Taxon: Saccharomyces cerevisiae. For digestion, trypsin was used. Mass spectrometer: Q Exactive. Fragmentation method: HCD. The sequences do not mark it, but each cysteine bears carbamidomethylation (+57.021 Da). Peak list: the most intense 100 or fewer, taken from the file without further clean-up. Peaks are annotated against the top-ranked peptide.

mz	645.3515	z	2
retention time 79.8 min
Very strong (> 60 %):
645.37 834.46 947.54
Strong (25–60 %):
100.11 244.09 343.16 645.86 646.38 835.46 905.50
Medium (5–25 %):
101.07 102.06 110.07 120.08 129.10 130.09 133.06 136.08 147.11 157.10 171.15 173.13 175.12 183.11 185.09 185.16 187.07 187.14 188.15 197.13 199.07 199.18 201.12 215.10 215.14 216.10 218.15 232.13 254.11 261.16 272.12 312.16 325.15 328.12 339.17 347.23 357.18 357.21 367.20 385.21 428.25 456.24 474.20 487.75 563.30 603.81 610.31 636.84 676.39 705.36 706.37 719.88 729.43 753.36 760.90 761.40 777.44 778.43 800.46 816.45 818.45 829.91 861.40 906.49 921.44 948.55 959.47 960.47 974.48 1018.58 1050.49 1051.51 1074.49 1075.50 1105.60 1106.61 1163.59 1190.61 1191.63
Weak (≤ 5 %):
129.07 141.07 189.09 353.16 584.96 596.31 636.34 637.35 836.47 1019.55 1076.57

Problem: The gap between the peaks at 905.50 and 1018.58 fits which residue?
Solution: The gap comes to 113.08. The residue that fits is leucine or isoleucine (L/I), residue mass 113.08.

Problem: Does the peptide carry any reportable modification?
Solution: No, none to report.

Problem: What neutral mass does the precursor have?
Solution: 1288.688 Da, where the mass equals 2 times (m/z − 1.00728).

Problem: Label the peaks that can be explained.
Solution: y1 147.11, y2 218.15, y8 818.45, y9 905.50, y10 1018.58, y11 1105.60, b2 185.09, b3 272.12, b4 385.21, b10 959.47, y1-18 129.10, y1-17 130.09, y2-17 201.12, y8-18 800.46, b3-18 254.11, b4-18 367.20, a2 157.10, a4 357.21, precursor-18^2+ 636.34, precursor-17^2+ 636.84, imm. E 102.06, y11 iso1 1106.61

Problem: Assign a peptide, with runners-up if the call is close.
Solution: {"SPSISLSSEALAK": "firm, 99%"}

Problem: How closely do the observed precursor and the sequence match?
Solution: The theoretical value, m/z 645.3510, yields a relative error of +0.8 ppm.

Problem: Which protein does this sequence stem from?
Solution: Glycerophosphocholine phosphodiesterase GDE1 (GDE1, Q02979), residues 707 to 719.

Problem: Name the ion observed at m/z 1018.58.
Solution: At m/z 1018.58 the ion is y10, which denotes the last 10 residues (ISLSSEALAK), charge 1+.

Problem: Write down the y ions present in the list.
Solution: y1, y2, y8, y9, y10 and y11.